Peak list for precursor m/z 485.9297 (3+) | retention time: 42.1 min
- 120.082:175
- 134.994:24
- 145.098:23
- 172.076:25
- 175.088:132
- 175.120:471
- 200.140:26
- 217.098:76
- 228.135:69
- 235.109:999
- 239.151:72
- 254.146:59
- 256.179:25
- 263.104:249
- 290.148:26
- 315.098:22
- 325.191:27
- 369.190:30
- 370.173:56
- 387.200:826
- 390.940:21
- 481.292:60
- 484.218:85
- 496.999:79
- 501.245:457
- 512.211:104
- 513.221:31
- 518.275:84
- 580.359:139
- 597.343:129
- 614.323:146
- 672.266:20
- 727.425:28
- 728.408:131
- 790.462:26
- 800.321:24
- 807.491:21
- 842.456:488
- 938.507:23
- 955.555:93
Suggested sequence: DFVRPLNINPDR - 0.99
Modifications: none; Chemical formula: C64H102N20O19; Calculated monoisotopic mass: 1454.7630 Da; Cleavages seen: 8 of 11; Protein's organism: Homo sapiens; Observed mass: 1454.767 Da; Order taken from the database: D1-F2, V3-R4, P5-L6
Annotation: {"235.109": "a2", "387.200": "y3", "842.456": "b7", "175.120": "y1", "501.245": "y4", "263.104": "b2", "120.082": "immonium F", "614.323": "y5", "728.408": "b6", "597.343": "y10(2+)", "484.218": "y4-NH3", "518.275": "b4", "228.135": "internal LN", "481.292": "internal RPLN", "370.173": "y3-NH3", "369.190": "y3-H2O", "325.191": "internal PLN", "290.148": "y2", "200.140": "internal LN-CO", "256.179": "internal VR", "938.507": "y8"}

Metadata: Sample origin: Homo sapiens. The spectra were recorded with HCD fragmentation.